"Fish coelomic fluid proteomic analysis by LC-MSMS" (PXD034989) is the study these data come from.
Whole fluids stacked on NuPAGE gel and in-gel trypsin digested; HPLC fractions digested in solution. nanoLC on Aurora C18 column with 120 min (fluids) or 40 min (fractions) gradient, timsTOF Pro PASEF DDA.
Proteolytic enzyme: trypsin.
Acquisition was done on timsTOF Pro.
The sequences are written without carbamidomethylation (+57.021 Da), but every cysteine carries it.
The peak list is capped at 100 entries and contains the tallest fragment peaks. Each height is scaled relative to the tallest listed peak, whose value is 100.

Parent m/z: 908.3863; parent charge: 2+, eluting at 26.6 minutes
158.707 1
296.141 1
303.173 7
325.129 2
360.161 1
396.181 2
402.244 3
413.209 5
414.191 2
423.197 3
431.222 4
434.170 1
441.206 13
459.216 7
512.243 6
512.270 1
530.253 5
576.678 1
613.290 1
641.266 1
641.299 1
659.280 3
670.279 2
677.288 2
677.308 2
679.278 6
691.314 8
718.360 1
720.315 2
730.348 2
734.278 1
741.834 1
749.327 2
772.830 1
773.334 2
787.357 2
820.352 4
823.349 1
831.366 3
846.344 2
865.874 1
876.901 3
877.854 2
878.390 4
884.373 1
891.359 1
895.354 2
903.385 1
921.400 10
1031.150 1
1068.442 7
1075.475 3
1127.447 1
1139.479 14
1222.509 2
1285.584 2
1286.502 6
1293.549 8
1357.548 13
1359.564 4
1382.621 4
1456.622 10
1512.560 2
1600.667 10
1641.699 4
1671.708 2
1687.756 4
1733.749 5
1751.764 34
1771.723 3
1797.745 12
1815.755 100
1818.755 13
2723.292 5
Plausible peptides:
1) SGAGSVAM(ox)AM(ox)TECEVGAR | 0.99
Mods: oxidation on M8 and oxidation on M10; Calculated mass: 1814.7597 Da; Mass error: -0.9 ppm; Bond coverage: 12 of 17; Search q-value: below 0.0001; From protein: Complement component C7 (c7b, A0A8D0AH51); Neutral mass: 1814.758 Da; Order not fixed by the main ion series: S1-G2, G4-S5, C13-E14, G16-R18
Annotated peaks: 303.173 (y3) | 402.244 (y4) | 431.222 (a6) | 441.206 (b6-H2O) | 459.216 (b6) | 512.243 (b7-H2O) | 530.253 (b7) | 613.290 (b8-CH4SO) | 659.280 (b8-H2O) | 670.279 (y12-H2O++) | 677.288 (b8) | 679.278 (y12++) | 691.314 (y6) | 820.352 (y7) | 831.366 (b10-CH4SO) | 895.354 (b10) | 903.385 (y8-H2O) | 921.400 (y8) | 1068.442 (y9) | 1075.475 (y10-CH4SO) | 1139.479 (y10) | 1222.509 (y11-CH4SO) | 1286.502 (y11) | 1293.549 (y12-CH4SO) | 1357.548 (y12) | 1456.622 (y13) | 1600.667 (y15) | 1671.708 (y16) | 1815.755 (precursor)